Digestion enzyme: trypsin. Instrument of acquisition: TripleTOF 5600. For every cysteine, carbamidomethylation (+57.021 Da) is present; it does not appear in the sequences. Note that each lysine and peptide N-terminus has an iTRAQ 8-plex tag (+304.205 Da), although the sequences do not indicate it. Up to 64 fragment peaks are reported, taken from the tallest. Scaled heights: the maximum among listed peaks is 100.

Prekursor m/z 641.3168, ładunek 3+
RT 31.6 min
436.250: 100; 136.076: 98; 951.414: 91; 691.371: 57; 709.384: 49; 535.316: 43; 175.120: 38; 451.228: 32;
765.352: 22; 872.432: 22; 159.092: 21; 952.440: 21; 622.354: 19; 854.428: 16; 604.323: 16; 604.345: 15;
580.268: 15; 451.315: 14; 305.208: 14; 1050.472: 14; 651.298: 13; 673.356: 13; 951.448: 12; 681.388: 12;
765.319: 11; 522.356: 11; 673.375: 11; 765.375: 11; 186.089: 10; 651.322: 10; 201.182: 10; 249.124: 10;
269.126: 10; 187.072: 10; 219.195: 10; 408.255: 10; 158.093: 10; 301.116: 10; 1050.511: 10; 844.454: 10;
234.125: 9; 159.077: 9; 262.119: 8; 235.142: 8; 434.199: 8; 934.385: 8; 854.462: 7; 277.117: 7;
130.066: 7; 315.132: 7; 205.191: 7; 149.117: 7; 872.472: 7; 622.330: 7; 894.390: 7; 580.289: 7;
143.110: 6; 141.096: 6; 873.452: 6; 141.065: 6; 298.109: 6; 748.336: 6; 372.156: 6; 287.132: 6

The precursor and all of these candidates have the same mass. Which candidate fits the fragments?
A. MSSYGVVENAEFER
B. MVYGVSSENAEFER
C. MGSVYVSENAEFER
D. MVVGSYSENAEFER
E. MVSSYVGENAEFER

Choose E, MVSSYVGENAEFER.

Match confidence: 90%
Assignments: {"436.25": "b1", "136.08": "imm Y", "951.41": "y8", "691.37": "b4-H2O", "709.38": "b4", "535.32": "b2", "175.12": "y1", "451.23": "y3", "765.35": "y6", "872.43": "b5", "622.35": "b3", "854.43": "b5-H2O", "604.35": "b3-H2O", "580.27": "y4", "305.21": "whole tag", "1050.47": "y9", "651.30": "y5", "681.39": "a4", "249.12": "int(EF-CO)", "187.07": "int(GE)", "408.26": "a1", "158.09": "y1-NH3", "844.45": "a5", "159.08": "int(GE-CO)", "434.20": "y3-NH3", "934.39": "y8-NH3", "277.12": "int(EF)", "894.39": "y7", "748.34": "y6-NH3", "287.13": "y2-NH3"}